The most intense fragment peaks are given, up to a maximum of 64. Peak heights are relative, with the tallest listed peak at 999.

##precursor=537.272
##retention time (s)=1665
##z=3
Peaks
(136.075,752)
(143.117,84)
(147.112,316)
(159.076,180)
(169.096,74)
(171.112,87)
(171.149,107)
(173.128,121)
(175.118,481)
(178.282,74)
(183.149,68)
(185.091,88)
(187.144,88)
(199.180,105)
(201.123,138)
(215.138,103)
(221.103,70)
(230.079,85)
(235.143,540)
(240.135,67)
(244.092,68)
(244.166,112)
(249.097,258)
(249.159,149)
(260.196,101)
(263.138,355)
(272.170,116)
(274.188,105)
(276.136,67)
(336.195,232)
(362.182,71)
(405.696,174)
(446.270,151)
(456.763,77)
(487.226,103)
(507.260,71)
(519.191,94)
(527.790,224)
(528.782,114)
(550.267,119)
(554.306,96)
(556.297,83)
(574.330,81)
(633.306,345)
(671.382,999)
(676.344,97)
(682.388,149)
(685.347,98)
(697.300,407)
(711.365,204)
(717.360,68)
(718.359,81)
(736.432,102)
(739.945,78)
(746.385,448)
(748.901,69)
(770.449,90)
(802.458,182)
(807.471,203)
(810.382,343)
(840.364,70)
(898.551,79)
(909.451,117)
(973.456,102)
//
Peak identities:
m/z 136.075: Imm-Y
m/z 159.076: b(2)
m/z 175.118: y(1)
m/z 336.195: y(6)++
m/z 446.270: y(4)
m/z 574.330: y(5)
m/z 671.382: y(6)
m/z 717.360: y(12)-H2O++
m/z 718.359: b(13)++
m/z 770.449: y(7)
m/z 840.364: b(7)
m/z 898.551: y(8)
Candidates, best first:
#1 SAQDYM[+15.9949]KVPQGTIR [near certain]
Chemical formula: C68H112N20O23S
Monoisotopic mass: 1608.7930 Da
Backbone bonds with an ion: 7 of 13
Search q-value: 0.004
Observed mass: 1608.794 Da
Residues the ladder does not order: S1-A2, Q3-M6, G11-I13

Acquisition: The digesting enzyme was trypsin. Run on Orbitrap Fusion Lumos.